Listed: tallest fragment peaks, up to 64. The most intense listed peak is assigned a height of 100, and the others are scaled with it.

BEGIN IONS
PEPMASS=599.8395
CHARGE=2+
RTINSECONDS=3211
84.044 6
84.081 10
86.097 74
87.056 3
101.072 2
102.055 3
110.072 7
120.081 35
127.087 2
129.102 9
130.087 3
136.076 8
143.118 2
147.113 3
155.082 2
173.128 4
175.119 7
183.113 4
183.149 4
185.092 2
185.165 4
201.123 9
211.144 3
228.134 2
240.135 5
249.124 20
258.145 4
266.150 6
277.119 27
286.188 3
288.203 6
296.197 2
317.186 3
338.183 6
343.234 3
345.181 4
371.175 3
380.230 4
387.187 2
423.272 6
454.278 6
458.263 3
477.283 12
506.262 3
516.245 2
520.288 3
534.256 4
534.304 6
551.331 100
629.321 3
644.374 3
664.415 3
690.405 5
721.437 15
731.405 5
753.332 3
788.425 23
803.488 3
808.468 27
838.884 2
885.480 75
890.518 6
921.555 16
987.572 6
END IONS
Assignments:
m/z 175.119: y1
m/z 288.203: y2
m/z 644.374: y5
m/z 731.405: y6
m/z 788.425: y7
m/z 885.480: y8
m/z 201.123: b2
m/z 183.113: b2-H2O
m/z 296.197: b3-H2O
m/z 173.128: a2
m/z 84.044: immonium E-H2O
m/z 86.097: immonium L/I
m/z 87.056: immonium N
m/z 102.055: immonium E
Best hit: LSLPGSNLEIR (90%)
Modifications: none | Chemical formula: C52H91N15O17 | Error: -6.1 ppm | Cleavages seen: 7 of 10 | Source protein: BRO1 domain-containing protein (A0A5K4F9T2) | Position in protein: 1498-1508 | Taxon: Schistosoma mansoni | Stretches of unproven order: L1-S2, N7-E9
Further peaks fit a co-eluting peptide: VLPSITTEVLK, 2+, precursor 600.37. Ions: y1 147.113, y6 690.405, y7 803.488, y8 890.518, y9 987.572

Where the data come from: This sample is of Schistosoma mansoni origin. Experimental condition: material: esophageal fragment; time: adult, 45 days after mouse infection. The protease here was trypsin.